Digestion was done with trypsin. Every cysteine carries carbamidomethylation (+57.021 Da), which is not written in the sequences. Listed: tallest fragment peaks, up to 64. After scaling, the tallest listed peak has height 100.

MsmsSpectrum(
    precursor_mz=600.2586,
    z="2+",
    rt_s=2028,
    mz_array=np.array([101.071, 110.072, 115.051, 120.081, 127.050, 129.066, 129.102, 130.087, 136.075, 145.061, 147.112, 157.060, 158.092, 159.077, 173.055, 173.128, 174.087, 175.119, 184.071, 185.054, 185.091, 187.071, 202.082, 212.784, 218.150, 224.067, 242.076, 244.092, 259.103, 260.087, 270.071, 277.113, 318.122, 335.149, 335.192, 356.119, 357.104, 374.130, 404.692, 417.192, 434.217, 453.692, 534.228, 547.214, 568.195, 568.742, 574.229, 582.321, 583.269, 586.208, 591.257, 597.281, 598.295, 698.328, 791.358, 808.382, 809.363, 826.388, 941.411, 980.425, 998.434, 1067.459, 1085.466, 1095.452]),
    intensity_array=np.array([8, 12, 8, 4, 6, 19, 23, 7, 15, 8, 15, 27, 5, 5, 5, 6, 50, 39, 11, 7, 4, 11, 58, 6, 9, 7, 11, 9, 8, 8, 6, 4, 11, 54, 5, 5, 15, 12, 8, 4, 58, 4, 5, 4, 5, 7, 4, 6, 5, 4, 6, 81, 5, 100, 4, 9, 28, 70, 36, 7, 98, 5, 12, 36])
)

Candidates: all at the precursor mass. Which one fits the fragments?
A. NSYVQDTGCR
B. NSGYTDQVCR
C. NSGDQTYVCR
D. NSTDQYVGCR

NSGDQTYVCR (C). The counts of b and y ions that match are 5 for A, 8 for B, 12 for C and 5 for D.

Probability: 99%
Annotated peaks: 101.071 [immonium Q] | 127.050 [int(SG-H2O)] | 136.075 [immonium Y] | 145.061 [int(SG)] | 158.092 [y1-NH3+] | 173.055 [int(GD)] | 174.087 [a2+] | 175.119 [y1+] | 184.071 [b2-H2O+] | 185.054 [b2-NH3+] | 202.082 [b2+] | 242.076 [b3-NH3+] | 244.092 [int(DQ)] | 259.103 [b3+] | 260.087 [int(SGD)] | 318.122 [y2-NH3+] | 335.149 [y2+] | 356.119 [b4-H2O+] | 357.104 [b4-NH3+] | 374.130 [b4+] | 404.692 [y6-H2O++] | 417.192 [y3-NH3+] | 434.217 [y3+] | 534.228 [y9-H2O++] | 586.208 [b6-NH3+] | 591.257 [precursor-H2O++] | 597.281 [y4+] | 698.328 [y5+] | 808.382 [y6-H2O+] | 809.363 [y6-NH3+] | 826.388 [y6+] | 941.411 [y7+] | 980.425 [y8-H2O+] | 998.434 [y8+] | 1067.459 [y9-H2O+] | 1085.466 [y9+]